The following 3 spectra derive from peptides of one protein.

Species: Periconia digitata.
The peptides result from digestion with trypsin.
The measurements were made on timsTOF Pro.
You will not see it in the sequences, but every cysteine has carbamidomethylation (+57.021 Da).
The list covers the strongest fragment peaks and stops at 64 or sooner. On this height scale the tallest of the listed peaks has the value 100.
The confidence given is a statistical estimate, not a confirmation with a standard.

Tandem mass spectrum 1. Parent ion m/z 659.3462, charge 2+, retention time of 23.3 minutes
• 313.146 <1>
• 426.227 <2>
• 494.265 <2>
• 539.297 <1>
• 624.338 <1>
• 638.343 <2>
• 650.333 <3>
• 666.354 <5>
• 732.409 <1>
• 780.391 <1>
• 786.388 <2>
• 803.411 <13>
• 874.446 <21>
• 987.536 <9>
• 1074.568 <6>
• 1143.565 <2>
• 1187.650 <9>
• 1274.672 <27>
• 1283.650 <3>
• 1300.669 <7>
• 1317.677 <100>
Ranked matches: {"[+43.0058]-SLSLAHQTYVR": "high"}
Annotated peaks:
- 313.146: b3-18
- 426.227: b4-18
- 494.265: y8^2
- 650.333: p-18^2
- 666.354: y5
- 780.391: b7
- 786.388: y6-17
- 803.411: y6
- 874.446: y7
- 987.536: y8
- 1074.568: y9
- 1143.565: b10
- 1187.650: y10
- 1317.677: p

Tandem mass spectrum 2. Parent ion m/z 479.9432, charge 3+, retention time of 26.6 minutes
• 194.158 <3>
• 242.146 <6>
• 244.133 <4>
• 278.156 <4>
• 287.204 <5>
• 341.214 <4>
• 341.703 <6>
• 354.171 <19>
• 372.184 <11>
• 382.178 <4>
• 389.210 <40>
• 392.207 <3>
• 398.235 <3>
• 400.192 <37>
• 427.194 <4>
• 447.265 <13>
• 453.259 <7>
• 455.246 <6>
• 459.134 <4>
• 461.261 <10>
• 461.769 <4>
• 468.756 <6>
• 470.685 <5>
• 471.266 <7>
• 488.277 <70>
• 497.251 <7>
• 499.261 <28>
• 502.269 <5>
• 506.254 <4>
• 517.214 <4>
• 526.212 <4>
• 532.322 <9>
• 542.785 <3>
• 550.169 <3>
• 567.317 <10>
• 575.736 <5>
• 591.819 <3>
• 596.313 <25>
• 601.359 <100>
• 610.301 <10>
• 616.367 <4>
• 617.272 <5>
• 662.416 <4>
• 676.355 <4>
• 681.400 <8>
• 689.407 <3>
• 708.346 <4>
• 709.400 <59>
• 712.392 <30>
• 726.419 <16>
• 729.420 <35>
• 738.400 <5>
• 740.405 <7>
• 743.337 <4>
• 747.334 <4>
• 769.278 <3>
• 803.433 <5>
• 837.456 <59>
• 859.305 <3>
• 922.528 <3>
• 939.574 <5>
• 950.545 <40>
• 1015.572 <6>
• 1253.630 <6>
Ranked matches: {"YVHVPLQLVGQGK": "very high"}
Annotated peaks:
- 242.146: internal-LQ
- 341.214: internal-QLV
- 372.184: y4-17
- 382.178: b3-18
- 389.210: y4
- 398.235: internal-QLVG
- 400.192: b3
- 447.265: internal-HVPL
- 461.769: y9-17^2
- 471.266: a4
- 488.277: y5
- 499.261: b4
- 596.313: b5
- 601.359: y6
- 681.400: a6
- 709.400: b6
- 712.392: y7-17
- 729.420: y7
- 837.456: b7
- 922.528: y9-17
- 950.545: b8

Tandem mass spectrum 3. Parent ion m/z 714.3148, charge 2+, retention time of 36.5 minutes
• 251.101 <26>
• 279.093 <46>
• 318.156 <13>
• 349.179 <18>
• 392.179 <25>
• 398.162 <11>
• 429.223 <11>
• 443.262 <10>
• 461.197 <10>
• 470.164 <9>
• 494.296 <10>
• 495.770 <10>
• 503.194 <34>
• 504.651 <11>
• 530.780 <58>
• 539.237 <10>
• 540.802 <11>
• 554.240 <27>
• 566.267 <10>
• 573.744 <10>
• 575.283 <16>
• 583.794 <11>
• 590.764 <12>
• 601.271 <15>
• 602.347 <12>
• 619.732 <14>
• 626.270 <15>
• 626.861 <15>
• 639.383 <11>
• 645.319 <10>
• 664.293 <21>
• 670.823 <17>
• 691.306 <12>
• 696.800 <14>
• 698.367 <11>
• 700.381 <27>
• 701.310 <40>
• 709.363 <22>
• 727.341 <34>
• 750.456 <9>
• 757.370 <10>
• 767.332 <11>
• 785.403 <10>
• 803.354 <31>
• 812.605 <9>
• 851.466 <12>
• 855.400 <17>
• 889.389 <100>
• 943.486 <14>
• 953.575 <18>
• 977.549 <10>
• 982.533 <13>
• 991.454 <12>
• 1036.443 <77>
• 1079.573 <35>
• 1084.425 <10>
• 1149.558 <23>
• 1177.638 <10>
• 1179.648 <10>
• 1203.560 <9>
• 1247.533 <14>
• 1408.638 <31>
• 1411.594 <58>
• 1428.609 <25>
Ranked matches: {"DYLFSTFKDEY": "very high"}
Annotated peaks:
- 251.101: a2
- 279.093: b2
- 392.179: b3
- 539.237: b4
- 554.240: y4
- 566.267: y9-18^2
- 575.283: y9^2
- 626.270: b5
- 701.310: y5
- 727.341: b6
- 889.389: y7
- 1036.443: y8
- 1149.558: y9

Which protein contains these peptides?
CAP20-like protein (PDIGIT_LOCUS8501, A0A9W4XNX9).

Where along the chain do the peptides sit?
SLSLAHQTYVR (53-63), YVHVPLQLVGQGK (118-130), DYLFSTFKDEY (131-141).

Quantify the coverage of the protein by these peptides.
The coverage comes to 35 of 188 residues, or 19%.